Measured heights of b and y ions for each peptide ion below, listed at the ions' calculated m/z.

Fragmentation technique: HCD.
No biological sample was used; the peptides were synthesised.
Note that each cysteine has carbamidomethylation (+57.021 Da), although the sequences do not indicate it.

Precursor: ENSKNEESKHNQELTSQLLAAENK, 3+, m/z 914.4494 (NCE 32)
147.113 277 y1
231.121 100 y4(2+)
244.093 251 b2
261.156 999 y2
331.125 95 b3
390.198 321 y3
459.220 113 b4
461.235 625 y4
532.273 784 y5
573.263 127 b5
592.271 97 b10(2+)
645.357 450 y6
649.292 183 b11(2+)
702.305 111 b6
713.321 180 b12(2+)
758.441 357 y7
777.843 316 b13(2+)
831.348 64 b7
834.385 305 b14(2+)
848.437 320 y15(2+)
886.499 211 y8
928.424 173 b16(2+)
956.000 166 y17(2+)
973.531 441 y9
992.454 351 b17(2+)
1020.521 233 y18(2+)
1046.475 161 b9
1048.996 339 b18(2+)
1074.579 565 y10
1085.043 156 y19(2+)
1105.538 116 b19(2+)
1141.056 136 b20(2+)
1142.064 503 y20(2+)
1176.575 92 b21(2+)
1187.663 352 y11
1206.112 84 y21(2+)
1241.096 109 b22(2+)
1249.628 105 y22(2+)
1316.706 210 y12
1444.764 89 y13

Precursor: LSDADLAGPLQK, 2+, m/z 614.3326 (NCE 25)
147.113 125 y1
201.123 376 b2
275.171 80 y2
316.150 263 b3
387.187 174 b4
388.255 16 y3
421.243 6 y8(2+)
456.761 6 y9(2+)
485.308 258 y4
502.214 335 b5
514.275 18 y10(2+)
542.330 999 y5
557.791 50 y11(2+)
613.367 961 y6
615.298 164 b6
686.336 197 b7
726.451 374 y7
743.357 62 b8
840.410 12 b9
841.478 528 y8
912.515 247 y9
953.494 23 b10
1027.542 572 y10
1081.552 42 b11
1114.574 329 y11

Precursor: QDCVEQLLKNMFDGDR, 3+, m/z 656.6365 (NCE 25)
175.119 92 y1
244.093 245 b2
305.135 69 y5(2+)
347.167 322 y3
462.194 391 y4
491.724 476 y8(2+)
548.266 286 y9(2+)
604.808 279 y10(2+)
609.263 999 y5
668.838 361 y11(2+)
733.359 988 y12(2+)
740.303 181 y6
782.893 614 y13(2+)
854.346 549 y7
862.908 995 y14(2+)
873.377 70 b7
920.422 460 y15(2+)
982.441 179 y8
986.461 78 b8

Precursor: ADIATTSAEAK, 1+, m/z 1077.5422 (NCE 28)
147.113 45 y1
218.150 209 y2
300.155 270 b3
347.193 339 y3
371.193 303 b4
418.230 562 y4
472.240 357 b5
505.262 999 y5
573.288 173 b6
606.309 891 y6
660.320 166 b7
707.357 716 y7
731.357 257 b8
778.394 421 y8
860.400 445 b9
891.478 902 y9
931.437 242 b10
1006.505 58 y10

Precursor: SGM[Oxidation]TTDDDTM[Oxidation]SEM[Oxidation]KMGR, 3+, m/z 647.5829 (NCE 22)
145.061 32 b2
292.096 192 b3
393.144 118 b4
494.192 53 b5
551.738 61 y9(2+)
609.252 81 y10(2+)
666.765 125 y11(2+)
724.279 450 y12(2+)
774.802 590 y13(2+)
825.326 999 y14(2+)

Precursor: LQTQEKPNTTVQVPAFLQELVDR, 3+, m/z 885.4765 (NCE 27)
175.119 32 y1
242.150 157 b2
290.146 22 y2
343.198 32 b3
389.214 27 y3
471.256 16 b4
502.298 26 y4
510.280 5 y8(2+)
520.772 7 b9(2+)
571.296 40 b10(2+)
594.325 519 y10(2+)
600.299 64 b5
620.830 60 b11(2+)
631.341 37 y5
643.859 62 y11(2+)
684.859 235 b12(2+)
707.888 13 y12(2+)
728.394 50 b6
734.394 130 b13(2+)
759.400 74 y6
782.920 5 b14(2+)
818.439 6 b15(2+)
825.446 3 b7
872.484 72 y7
891.973 5 b16(2+)
939.489 11 b8
948.515 4 b17(2+)
964.018 4 y17(2+)
1012.544 2 b18(2+)
1019.552 69 y8
1028.065 7 y18(2+)
1040.537 17 b9
1077.066 3 b19(2+)
1090.589 40 y9
1092.587 15 y19(2+)
1141.585 30 b10
1156.616 7 y20(2+)
1187.642 999 y10
1207.140 43 y21(2+)
1240.653 82 b11
1240.655 82 b22(2+)
1286.710 79 y11
1368.712 37 b12
1414.769 60 y12
1467.780 110 b13
1513.837 8 y13

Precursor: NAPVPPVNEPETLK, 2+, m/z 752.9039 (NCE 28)
147.113 12 y1
186.087 46 b2
260.197 4 y2
283.140 136 b3
361.245 5 y3
382.208 58 b4
479.261 5 b5
513.777 21 y9(2+)
562.303 999 y10(2+)
587.340 24 y5
611.838 5 y11(2+)
660.364 45 y12(2+)
675.382 1 b7
695.882 9 y13(2+)
716.383 4 y6
830.425 12 y7
918.468 1 b9
929.494 4 y8
1026.547 36 y9
1123.599 297 y10
1222.668 11 y11
1319.721 27 y12
1358.695 1 b13

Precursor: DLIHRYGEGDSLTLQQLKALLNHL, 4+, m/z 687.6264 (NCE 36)
132.102 345 y1
229.118 999 b2
240.134 35 b4(2+)
269.161 815 y2
318.185 160 b5(2+)
342.202 115 b3
383.204 310 y3
399.716 73 b6(2+)
404.756 128 y7(2+)
428.227 85 b7(2+)
461.298 42 y8(2+)
479.261 195 b4
486.572 43 b13(3+)
492.749 295 b8(2+)
496.288 203 y4
521.259 123 b9(2+)
525.327 56 y9(2+)
578.773 518 b10(2+)
589.356 149 y10(2+)
609.372 211 y5
609.639 76 b16(3+)
622.289 480 b11(2+)
635.362 124 b5
645.898 180 y11(2+)
647.334 88 b17(3+)
678.831 446 b12(2+)
680.409 607 y6
696.422 391 y12(2+)
713.711 271 b19(3+)
729.355 716 b13(2+)
751.406 131 b20(3+)
752.964 100 y13(2+)
757.081 204 y20(3+)
785.897 160 b14(2+)
796.480 158 y14(2+)
798.426 76 b6
802.768 787 y21(3+)
808.504 420 y7
840.462 367 y22(3+)
849.926 278 b15(2+)
855.447 73 b7
882.504 127 y16(2+)
913.955 253 b16(2+)
921.588 170 y8
970.497 73 b17(2+)
975.536 139 y18(2+)
984.490 60 b8
1049.647 115 y9
1070.063 169 b19(2+)
1126.605 111 b20(2+)
1156.538 43 b10
1177.705 45 y10

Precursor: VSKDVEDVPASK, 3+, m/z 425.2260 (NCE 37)
147.113 159 y1
187.108 179 b2
201.621 189 y4(2+)
234.145 590 y2
251.155 35 y5(2+)
305.182 286 y3
315.203 37 b3
402.235 999 y4
430.230 197 b4
501.303 109 y5
529.298 64 b5
544.285 8 y10(2+)
587.801 5 y11(2+)
616.330 45 y6
658.341 29 b6
745.373 50 y7
773.368 109 b7
844.441 22 y8
959.468 37 y9

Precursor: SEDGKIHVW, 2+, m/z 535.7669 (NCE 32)
205.097 885 y1
217.082 999 b2
304.166 474 y2
332.109 216 b3
384.188 604 b7(2+)
389.130 47 b4
427.730 262 y7(2+)
433.722 237 b8(2+)
441.224 356 y3
492.251 160 y8(2+)
554.309 155 y4
630.309 178 b6
682.404 65 y5
767.368 910 b7
854.452 814 y7
866.437 369 b8
983.495 30 y8

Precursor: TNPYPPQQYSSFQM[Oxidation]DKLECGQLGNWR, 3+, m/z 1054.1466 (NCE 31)
175.119 39 y1
216.098 510 b2
313.151 172 b3
323.177 40 y5(2+)
361.198 29 y2
476.214 71 b4
532.263 79 y4
645.347 47 y5
680.843 50 y11(2+)
830.427 75 y7
990.457 137 y8
1036.470 58 y17(2+)
1119.500 154 y9
1232.584 90 y10
1294.586 78 y21(2+)
1343.113 317 y22(2+)
1343.599 999 b23(2+)
1360.679 62 y11

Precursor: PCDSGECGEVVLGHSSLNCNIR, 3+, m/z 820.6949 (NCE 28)
175.119 396 y1
258.091 564 b2
460.150 300 b4
550.767 345 y9(2+)
635.820 372 y11(2+)
676.320 289 y5
876.436 423 y7
907.935 628 y16(2+)
963.468 810 y8
1000.967 414 y18(2+)
1044.484 876 y19(2+)
1100.527 451 y9
1101.997 890 y20(2+)
1157.548 999 y10
1182.012 542 y21(2+)
1270.632 445 y11

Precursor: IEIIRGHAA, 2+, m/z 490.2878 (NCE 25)
161.092 185 y2
243.134 627 b2
298.151 20 y3
355.172 63 y4
356.218 93 b3
369.224 327 y7(2+)
410.245 684 b7(2+)
433.746 305 y8(2+)
445.764 751 b8(2+)
469.302 16 b4
511.274 145 y5
624.358 373 y6
682.425 33 b6
737.442 999 y7
819.484 287 b7
866.484 385 y8

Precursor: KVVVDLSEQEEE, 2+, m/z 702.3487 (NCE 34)
148.060 999 y1
228.171 116 b2
277.103 214 y2
327.239 372 b3
406.146 43 y3
426.307 455 b4
499.779 18 b9(2+)
534.204 55 y4
541.334 357 b5
564.301 49 b10(2+)
654.419 418 b6
741.451 261 b7
870.493 334 b8
998.552 295 b9
1127.594 192 b10
1256.637 44 b11